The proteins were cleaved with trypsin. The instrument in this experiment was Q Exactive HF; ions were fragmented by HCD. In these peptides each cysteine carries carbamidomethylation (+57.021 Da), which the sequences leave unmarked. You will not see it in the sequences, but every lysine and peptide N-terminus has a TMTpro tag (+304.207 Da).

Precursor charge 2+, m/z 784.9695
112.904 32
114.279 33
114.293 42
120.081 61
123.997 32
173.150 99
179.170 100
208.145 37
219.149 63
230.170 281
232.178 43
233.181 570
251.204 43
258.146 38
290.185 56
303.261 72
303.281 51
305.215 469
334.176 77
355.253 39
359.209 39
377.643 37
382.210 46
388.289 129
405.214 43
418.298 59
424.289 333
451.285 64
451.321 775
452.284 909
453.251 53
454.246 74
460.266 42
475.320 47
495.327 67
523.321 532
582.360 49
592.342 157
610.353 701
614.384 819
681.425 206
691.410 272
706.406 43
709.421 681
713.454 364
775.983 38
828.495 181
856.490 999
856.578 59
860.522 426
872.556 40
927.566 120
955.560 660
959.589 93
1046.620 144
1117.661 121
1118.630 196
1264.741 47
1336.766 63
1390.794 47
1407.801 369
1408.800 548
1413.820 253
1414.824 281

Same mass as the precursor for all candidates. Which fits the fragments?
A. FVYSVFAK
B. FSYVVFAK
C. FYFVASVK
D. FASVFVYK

D: FASVFVYK.

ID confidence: 99%
Fragment annotation: 120.081 (Imm-F); 258.146 (int. ASV); 305.215 (intact tag); 334.176 (int. SVF); 405.214 (int. ASVF); 424.289 (a1); 451.321 (y1); 452.284 (b1); 495.327 (a2); 523.321 (b2); 582.360 (a3); 592.342 (b3-H2O); 610.353 (b3); 614.384 (y2); 681.425 (a4); 691.410 (b4-H2O); 709.421 (b4); 713.454 (y3); 828.495 (a5); 856.490 (b5); 860.522 (y4); 927.566 (a6); 955.560 (b6); 959.589 (y5); 1046.620 (y6); 1117.661 (y7); 1118.630 (b7)